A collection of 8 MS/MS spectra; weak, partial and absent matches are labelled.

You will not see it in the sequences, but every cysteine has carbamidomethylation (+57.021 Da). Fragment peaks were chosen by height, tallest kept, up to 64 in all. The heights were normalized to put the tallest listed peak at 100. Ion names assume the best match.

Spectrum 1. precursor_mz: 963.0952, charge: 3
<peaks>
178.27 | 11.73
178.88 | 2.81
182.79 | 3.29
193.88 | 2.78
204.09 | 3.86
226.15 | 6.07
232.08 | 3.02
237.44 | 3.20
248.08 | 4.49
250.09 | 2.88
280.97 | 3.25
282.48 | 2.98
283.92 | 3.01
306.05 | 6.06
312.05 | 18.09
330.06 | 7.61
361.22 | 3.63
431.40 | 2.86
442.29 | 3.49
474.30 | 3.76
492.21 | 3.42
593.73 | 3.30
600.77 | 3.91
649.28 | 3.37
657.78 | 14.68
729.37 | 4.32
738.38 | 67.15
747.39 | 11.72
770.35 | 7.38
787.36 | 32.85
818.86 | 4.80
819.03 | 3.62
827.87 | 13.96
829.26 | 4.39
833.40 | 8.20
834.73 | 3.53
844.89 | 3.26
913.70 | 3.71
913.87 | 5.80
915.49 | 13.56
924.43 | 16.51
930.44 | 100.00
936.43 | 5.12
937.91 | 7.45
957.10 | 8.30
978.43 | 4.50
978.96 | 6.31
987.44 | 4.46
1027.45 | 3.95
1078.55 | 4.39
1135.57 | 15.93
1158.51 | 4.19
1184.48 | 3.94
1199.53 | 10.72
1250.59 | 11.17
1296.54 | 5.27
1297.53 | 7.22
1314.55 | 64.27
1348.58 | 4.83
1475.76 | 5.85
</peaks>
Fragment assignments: no ion series assigned
Peptide matches: none found

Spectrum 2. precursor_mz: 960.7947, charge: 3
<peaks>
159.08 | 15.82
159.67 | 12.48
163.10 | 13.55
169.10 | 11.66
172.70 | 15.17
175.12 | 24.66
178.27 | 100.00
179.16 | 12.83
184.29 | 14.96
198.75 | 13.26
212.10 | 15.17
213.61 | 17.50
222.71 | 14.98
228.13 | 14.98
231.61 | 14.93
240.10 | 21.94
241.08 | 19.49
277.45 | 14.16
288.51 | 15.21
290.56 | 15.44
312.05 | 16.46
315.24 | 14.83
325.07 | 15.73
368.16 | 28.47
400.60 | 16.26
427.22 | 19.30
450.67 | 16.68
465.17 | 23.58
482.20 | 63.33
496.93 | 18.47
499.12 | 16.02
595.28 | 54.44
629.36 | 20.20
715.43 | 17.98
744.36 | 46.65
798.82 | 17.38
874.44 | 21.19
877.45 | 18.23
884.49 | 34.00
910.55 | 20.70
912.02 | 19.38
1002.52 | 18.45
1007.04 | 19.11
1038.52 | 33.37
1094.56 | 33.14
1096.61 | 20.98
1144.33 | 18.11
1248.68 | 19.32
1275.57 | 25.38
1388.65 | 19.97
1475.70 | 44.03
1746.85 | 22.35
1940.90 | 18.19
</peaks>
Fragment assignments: no ion series assigned
Peptide matches: no confident match

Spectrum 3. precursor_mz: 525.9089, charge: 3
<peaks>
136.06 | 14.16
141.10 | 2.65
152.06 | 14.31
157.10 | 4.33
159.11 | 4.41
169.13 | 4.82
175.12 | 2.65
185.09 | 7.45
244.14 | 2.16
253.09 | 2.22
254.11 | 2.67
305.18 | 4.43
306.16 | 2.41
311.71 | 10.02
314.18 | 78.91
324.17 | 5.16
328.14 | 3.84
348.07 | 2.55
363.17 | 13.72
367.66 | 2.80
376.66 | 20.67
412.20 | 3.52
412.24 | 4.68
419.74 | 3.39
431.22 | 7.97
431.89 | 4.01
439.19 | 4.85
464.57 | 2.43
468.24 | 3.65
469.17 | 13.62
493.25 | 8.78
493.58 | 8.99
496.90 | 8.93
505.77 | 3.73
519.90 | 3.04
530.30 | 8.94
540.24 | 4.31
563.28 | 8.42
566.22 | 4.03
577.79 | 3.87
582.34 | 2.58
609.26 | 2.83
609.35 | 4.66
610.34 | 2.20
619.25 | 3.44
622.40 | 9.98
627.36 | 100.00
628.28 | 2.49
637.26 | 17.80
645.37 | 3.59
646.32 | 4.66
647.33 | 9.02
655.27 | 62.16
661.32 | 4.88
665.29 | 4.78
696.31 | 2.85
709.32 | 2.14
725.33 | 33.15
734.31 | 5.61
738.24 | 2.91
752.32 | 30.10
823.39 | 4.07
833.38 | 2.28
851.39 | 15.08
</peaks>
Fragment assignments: 175.12 is y1 +R | 628.28 is y5 | 725.33 is y6 +P | 363.17 is y6^2+ | 496.90 is y13^3+ | 324.17 is b3 +SVH | 439.19 is b4 +D | 540.24 is b5 +T | 655.27 is b6 +D | 328.14 is b6^2+ | 752.32 is b7 +P | 376.66 is b7^2+ | 851.39 is b8 +V | 244.14 is y2-H3PO4 | 530.30 is y5-H3PO4 | 627.36 is y6-H3PO4 | 314.18 is y6-H3PO4^2+ | 412.24 is y8-H3PO4^2+ | 577.79 is y11-H3PO4^2+ | 646.32 is y12-H3PO4^2+ | 306.16 is b3-H2O | 637.26 is b6-H2O | 734.31 is b7-H2O | 367.66 is b7-H2O^2+ | 833.38 is b8-H2O | 159.11 is a2 | 823.39 is a8 | 493.25 is prec-H3PO4^3+ | 519.90 is prec-H2O^3+ | 253.09 is int HD | 469.17 is int HDTD | 493.58 is prec-H3PO4^3+ 13C
Peptide matches: {"SVHDTDPVPGTKS(ph)R": "high, 85%", "SVHDTDPVPGT(ph)KSR": "very low, 10%"}
These differ only in where the modification sits.
Mods: phosphorylation on S13; Monoisotopic mass: 1574.7090 Da; Precursor mass error: -2.6 ppm; Matched intensity: 75%

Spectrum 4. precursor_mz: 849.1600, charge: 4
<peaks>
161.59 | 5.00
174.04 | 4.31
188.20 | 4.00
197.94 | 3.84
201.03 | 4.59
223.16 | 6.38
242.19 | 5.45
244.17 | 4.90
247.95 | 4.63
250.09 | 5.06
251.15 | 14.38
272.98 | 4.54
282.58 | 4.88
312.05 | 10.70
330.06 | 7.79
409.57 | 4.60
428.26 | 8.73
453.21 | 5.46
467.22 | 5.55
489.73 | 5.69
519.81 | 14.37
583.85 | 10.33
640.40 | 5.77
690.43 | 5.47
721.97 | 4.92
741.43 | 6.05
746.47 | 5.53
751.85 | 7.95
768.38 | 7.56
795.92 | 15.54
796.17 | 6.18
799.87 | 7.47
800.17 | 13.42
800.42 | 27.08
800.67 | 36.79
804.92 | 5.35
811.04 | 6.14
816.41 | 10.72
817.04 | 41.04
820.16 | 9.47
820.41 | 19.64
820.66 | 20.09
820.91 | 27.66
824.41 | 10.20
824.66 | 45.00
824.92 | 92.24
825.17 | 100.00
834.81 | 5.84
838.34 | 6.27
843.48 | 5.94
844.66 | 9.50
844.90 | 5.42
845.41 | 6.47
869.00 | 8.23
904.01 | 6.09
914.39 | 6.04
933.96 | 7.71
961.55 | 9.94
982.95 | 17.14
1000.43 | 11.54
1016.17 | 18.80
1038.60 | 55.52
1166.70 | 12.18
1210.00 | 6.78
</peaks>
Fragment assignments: no ion series assigned
Peptide matches: unidentified

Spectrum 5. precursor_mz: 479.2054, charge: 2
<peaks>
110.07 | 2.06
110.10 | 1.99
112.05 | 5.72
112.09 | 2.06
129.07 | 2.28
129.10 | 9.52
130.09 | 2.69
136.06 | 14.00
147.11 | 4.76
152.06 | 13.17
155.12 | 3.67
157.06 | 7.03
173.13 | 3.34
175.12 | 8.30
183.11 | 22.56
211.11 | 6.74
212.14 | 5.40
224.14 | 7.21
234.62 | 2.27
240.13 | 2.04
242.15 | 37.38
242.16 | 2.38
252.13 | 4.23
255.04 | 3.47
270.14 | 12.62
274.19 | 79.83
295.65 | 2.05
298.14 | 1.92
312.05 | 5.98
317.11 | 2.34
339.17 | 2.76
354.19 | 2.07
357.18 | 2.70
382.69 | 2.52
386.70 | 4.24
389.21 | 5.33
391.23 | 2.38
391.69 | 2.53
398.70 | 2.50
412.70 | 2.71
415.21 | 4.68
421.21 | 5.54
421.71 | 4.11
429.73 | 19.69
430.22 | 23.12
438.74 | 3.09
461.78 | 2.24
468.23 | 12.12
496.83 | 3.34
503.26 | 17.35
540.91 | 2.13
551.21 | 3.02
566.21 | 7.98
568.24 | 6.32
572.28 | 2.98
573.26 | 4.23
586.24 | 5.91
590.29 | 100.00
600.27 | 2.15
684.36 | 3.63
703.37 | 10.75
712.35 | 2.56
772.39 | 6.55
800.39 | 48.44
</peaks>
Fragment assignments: 175.12 is y1 +R | 274.19 is y2 +V | 389.21 is y3 +D | 503.26 is y4 +N | 252.13 is y4^2+ | 590.29 is y5 +S | 295.65 is y5^2+ | 703.37 is y6 +L | 255.04 is b2 +SS(ph) | 572.28 is y5-H2O | 573.26 is y5-NH3 | 772.39 is y7-H3PO4 | 386.70 is y7-H3PO4^2+ | 157.06 is b2-H3PO4 | 270.14 is b3-H3PO4 | 357.18 is b4-H3PO4 | 586.24 is b6-H3PO4 | 430.22 is prec-H3PO4^2+ | 317.11 is int SND | 112.09 is imm R-NH3
Peptide matches: {"SS(ph)LSNDVR": "high, 90%", "S(ph)SLSNDVR": "very low, 10%"}
These differ only in where the modification sits.
Mods: phosphorylation on S2; Monoisotopic mass: 956.3964 Da; Precursor mass error: -0.2 ppm; Matched intensity: 50%

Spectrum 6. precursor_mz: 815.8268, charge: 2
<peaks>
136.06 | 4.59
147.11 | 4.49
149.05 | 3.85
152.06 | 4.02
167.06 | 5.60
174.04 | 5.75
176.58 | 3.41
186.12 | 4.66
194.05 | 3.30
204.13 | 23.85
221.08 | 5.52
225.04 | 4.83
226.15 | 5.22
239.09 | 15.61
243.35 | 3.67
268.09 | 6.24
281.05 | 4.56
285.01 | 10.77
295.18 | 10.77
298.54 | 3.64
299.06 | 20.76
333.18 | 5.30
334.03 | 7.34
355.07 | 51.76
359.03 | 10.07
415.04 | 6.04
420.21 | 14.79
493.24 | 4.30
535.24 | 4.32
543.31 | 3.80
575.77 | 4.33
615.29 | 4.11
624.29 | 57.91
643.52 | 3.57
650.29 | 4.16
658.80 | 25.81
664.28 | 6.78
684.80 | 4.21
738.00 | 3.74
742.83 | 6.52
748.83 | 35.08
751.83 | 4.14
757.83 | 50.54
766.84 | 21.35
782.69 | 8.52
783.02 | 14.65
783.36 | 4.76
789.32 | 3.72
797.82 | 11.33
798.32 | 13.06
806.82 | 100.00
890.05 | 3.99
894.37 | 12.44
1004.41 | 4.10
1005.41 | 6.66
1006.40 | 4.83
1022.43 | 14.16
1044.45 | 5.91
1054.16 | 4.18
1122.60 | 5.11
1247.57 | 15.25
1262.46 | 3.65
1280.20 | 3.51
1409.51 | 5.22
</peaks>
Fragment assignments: 147.11 is y1 +K | 204.13 is y2 +G | 333.18 is y3 +E | 420.21 is y4 +S | 535.24 is y5 +D | 664.28 is y6 +E | 894.37 is y8 +TE | 1022.43 is y9 +Q | 575.77 is y10^2+ +K | 1247.57 is y11 +P | 624.29 is y11^2+ | 186.12 is y2-H2O | 1004.41 is y9-H2O | 1005.41 is y9-NH3 | 615.29 is y11-H2O^2+ | 658.80 is y12-H3PO4^2+ | 1409.51 is b12-H2O | 766.84 is prec-H3PO4^2+ | 806.82 is prec-H2O^2+ | 226.15 is int PK | 1006.40 is y9-NH3 13C
Peptide matches: {"ESS(ph)PKQTEEDSEGK": "very high, 98%"}
Mods: phosphorylation on S3; Monoisotopic mass: 1629.6407 Da; Precursor mass error: -1.0 ppm; Matched intensity: 47%

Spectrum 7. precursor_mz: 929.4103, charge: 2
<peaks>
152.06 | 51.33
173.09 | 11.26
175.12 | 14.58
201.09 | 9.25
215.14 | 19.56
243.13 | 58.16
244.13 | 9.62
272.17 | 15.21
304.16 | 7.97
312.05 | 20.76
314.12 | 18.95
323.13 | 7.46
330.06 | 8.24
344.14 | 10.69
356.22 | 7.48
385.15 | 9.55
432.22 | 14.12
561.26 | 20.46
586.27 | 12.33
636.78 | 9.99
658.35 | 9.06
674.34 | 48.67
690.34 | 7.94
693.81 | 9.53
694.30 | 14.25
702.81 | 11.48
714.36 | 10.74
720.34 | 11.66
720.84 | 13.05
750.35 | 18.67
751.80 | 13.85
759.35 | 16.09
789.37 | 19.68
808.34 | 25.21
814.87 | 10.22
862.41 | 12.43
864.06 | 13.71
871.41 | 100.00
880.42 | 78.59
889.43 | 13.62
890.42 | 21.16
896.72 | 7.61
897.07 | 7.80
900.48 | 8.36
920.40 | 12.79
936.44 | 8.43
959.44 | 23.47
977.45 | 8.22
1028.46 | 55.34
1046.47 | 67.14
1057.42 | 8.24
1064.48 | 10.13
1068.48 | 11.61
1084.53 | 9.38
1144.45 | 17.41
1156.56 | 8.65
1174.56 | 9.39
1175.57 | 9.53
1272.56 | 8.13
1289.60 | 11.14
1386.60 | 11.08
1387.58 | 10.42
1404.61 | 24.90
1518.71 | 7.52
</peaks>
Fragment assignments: 175.12 is y1 +R | 304.16 is y2 +E | 432.22 is y3 +Q | 561.26 is y4 +E | 674.34 is y5 +L | 789.37 is y6 +D | 890.42 is y7 +T | 1057.42 is y8 +S(ph) | 1144.45 is y9 +S | 1272.56 is y10 +K | 636.78 is y10^2+ | 1387.58 is y11 +D | 694.30 is y11^2+ | 751.80 is y12^2+ +D | 808.34 is y13^2+ +I | 243.13 is b2 +IE | 356.22 is b3 +I | 586.27 is b5 +DD | 714.36 is b6 +K | 959.44 is y8-H3PO4 | 1046.47 is y9-H3PO4 | 1174.56 is y10-H3PO4 | 1289.60 is y11-H3PO4 | 1404.61 is y12-H3PO4 | 702.81 is y12-H3PO4^2+ | 759.35 is y13-H3PO4^2+ | 215.14 is a2 | 880.42 is prec-H3PO4^2+ | 920.40 is prec-H2O^2+ | 244.13 is int DK | 344.14 is int IDD | 1175.57 is y10-H3PO4 13C
Peptide matches: {"IEIDDKSS(ph)TDLEQER": "high, 85%", "IEIDDKS(ph)STDLEQER": "very low, 10%"}
These differ only in where the modification sits.
Mods: phosphorylation on S8; Monoisotopic mass: 1856.8041 Da; Precursor mass error: +1.1 ppm; Matched intensity: 55%

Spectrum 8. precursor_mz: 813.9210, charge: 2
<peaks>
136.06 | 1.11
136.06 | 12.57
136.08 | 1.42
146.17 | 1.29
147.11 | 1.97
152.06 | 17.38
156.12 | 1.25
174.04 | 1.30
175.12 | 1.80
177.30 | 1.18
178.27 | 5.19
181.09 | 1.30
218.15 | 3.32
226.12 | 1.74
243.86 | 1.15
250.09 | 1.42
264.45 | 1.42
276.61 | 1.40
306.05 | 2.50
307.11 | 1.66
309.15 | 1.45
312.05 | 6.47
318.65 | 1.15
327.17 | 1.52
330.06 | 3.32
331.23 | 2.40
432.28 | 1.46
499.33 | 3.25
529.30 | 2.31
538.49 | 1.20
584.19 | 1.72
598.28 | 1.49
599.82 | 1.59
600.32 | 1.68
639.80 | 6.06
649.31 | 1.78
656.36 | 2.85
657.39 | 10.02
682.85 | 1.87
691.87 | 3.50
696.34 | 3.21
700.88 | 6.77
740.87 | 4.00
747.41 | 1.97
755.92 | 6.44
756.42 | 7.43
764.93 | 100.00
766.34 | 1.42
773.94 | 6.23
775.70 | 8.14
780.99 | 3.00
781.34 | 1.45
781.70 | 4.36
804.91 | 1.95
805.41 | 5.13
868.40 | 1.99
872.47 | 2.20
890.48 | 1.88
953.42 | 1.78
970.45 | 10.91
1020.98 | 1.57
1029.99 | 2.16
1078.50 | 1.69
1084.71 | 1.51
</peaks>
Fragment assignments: 147.11 is y1 +K | 218.15 is y2 +A | 331.23 is y3 +I | 432.28 is y4 +T | 657.39 is y6 +PQ | 970.45 is b7 | 598.28 is b9^2+ +PQ | 740.87 is b12^2+ +TIA | 649.31 is y11-NH3^2+ | 529.30 is b4-H3PO4 | 872.47 is b7-H3PO4 | 953.42 is b7-NH3 | 599.82 is b10-H3PO4^2+ | 639.80 is b10-H2O^2+ | 656.36 is b11-H3PO4^2+ | 696.34 is b11-H2O^2+ | 764.93 is prec-H3PO4^2+ | 804.91 is prec-H2O^2+ | 805.41 is prec-NH3^2+ | 226.12 is int PQ | 309.15 is int PQT-H2O | 327.17 is int PQT | 600.32 is b10-H3PO4^2+ 13C
Peptide matches: {"RRFS(ph)TIEPQTIAK": "moderate, 80%", "RRFST(ph)IEPQTIAK": "very low, 20%"}
These differ only in where the modification sits.

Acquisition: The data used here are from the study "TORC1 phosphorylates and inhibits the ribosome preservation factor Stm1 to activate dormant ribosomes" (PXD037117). Species in the dataset: Saccharomyces cerevisiae and Homo sapiens. The study asks how TORC1 controls dormant ribosomes held by the preservation factor Stm1 under rapamycin or nitrogen starvation, and whether TORC1 phosphorylates Stm1 on re-feeding; the mammalian ortholog SERBP1 is also studied. Cells lysed in guanidine HCl, reduced, alkylated with chloroacetamide, trypsin digested, C18 desalted, Fe(III)-IMAC phosphopeptide enrichment; EASY-nLC 1200 C18 nanoLC, Orbitrap Fusion Lumos DDA with HCD and Orbitrap MS2. Spectrometer: Orbitrap Fusion Lumos.